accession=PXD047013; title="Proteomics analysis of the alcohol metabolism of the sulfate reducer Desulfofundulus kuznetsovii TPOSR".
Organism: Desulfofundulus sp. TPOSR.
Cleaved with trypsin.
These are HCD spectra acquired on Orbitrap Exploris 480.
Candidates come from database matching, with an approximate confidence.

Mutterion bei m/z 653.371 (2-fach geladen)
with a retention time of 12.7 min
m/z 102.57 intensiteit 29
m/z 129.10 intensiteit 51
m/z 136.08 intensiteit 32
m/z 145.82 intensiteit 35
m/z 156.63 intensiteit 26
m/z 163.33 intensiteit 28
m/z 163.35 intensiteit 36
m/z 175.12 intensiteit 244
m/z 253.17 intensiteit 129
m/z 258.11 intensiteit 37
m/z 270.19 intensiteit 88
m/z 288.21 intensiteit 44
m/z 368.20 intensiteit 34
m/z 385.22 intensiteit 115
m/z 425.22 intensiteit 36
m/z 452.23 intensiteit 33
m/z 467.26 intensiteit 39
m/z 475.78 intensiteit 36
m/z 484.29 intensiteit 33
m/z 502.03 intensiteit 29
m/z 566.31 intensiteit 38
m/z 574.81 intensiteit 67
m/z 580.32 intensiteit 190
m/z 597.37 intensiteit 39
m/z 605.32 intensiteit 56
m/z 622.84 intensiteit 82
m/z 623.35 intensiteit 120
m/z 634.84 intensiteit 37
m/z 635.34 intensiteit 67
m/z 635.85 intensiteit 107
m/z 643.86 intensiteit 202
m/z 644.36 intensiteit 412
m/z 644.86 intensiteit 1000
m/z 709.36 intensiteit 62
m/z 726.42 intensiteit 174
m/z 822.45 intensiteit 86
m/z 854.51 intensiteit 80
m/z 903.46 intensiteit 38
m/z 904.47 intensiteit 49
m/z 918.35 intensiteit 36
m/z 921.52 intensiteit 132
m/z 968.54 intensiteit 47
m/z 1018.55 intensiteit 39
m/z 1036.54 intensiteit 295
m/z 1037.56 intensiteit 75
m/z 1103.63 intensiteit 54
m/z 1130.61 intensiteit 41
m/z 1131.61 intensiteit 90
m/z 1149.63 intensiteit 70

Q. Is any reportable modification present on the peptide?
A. No, none.

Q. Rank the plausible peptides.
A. LRDVIEKNYR
ID confidence: very high, 99%

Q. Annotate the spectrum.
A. y1+ 175.12, y3+ 452.23, y4+ 580.32, y5+ 709.36, y6+ 822.45, y7+ 921.52, y8+ 1036.54, b2+ 270.19, b3+ 385.22, b4+ 484.29, b5+ 597.37, b6+ 726.42, b7+ 854.51, b8+ 968.54, b9+ 1131.61, b9++ 566.31, y8-H2O+ 1018.55, b2-NH3+ 253.17, b3-NH3+ 368.20, b4-NH3+ 467.26, b8-H2O++ 475.78, a9+ 1103.63, p-H2O++ 644.36, p-NH3++ 644.86, imm Y 136.08

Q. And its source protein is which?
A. Small ribosomal subunit protein uS13 (rpsM, A0A6N7INM7, Desulfofundulus thermobenzoicus), residues 56 to 65; it is shared, with other genes numbering 1.

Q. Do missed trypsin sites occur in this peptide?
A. The sequence shows 2: after R2 and K7.